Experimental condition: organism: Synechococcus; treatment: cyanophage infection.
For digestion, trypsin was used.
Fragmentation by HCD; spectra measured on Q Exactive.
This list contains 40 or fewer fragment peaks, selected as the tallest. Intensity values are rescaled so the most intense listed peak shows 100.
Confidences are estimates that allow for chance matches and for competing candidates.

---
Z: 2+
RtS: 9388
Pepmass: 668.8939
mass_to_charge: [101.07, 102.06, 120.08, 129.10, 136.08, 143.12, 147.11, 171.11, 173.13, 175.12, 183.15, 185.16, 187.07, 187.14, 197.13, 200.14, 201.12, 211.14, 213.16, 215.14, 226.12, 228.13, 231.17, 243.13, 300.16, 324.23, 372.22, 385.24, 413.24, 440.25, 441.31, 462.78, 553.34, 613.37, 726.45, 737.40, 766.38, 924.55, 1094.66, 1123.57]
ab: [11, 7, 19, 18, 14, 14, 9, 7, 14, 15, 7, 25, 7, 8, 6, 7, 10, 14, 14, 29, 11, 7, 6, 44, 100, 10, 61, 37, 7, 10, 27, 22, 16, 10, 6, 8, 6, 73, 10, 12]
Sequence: LEGLPTLGAIPQK
Probability: 0.99
Close rivals: nothing close
Formula: C61H105N15O18
Error: -2.2 ppm
Cleavages seen: 7 of 12
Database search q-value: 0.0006
Order not fixed by the main ion series: L1-E2, P5-T6, G8-I10, P11-Q12
Assigned peaks: 101.07 -> Q immonium, 102.06 -> E immonium, 129.10 -> y1-H2O, 143.12 -> int. GL-CO, 147.11 -> y1, 171.11 -> int. GL, 183.15 -> int. LP-CO, 187.07 -> int. EG, 211.14 -> int. LP, 215.14 -> a2, 226.12 -> int. PQ, 243.13 -> b2, 300.16 -> b3, 372.22 -> y3, 385.24 -> a4, 413.24 -> b4, 440.25 -> int. PTLGA, 462.78 -> y9 2+, 553.34 -> int. PTLGAI, 613.37 -> y6, 726.45 -> y7, 924.55 -> y9, 1094.66 -> y11